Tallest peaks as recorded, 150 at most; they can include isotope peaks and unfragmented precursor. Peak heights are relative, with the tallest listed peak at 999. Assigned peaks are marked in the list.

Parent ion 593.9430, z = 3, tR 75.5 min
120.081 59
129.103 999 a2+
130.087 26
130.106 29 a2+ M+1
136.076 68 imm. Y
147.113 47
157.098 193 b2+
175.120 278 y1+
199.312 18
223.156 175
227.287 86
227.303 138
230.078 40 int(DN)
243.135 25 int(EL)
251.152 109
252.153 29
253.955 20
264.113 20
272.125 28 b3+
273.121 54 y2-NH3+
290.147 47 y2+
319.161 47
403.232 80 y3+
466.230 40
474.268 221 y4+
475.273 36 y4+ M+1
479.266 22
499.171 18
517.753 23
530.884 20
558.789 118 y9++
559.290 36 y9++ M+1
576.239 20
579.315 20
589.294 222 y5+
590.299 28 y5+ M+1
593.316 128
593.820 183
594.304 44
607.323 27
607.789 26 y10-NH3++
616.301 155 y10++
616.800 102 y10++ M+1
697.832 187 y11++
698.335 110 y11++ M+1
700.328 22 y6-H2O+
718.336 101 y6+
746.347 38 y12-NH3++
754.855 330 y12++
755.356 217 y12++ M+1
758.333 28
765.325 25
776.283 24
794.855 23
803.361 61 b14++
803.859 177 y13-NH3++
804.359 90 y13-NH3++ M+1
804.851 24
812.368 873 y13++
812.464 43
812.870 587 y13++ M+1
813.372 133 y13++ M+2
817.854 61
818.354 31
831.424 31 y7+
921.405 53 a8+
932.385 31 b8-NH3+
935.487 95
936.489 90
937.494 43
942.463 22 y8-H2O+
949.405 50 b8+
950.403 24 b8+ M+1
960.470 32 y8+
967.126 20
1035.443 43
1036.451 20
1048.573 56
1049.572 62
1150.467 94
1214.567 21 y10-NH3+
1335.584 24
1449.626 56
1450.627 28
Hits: {"GVDNYDRELEDAIDR": "high, 99%"}
Modified residues: none; Chemical formula: C73H114N22O30; Calculated monoisotopic mass: 1778.8071 Da; Intensity explained: 73%; Precursor neutral mass: 1778.807 Da; Stretches of unproven order: G1-V2

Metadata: The specimen is from Arabidopsis thaliana. Conditions of this sample: strain: Col-0; material: seedlings, 7-day-old; extract: streptavidin pull-down of biotinylated proteins, on-bead trypsin digest. The proteins underwent trypsin digestion. Instrument: Orbitrap Exploris 480 (fragmentation by HCD).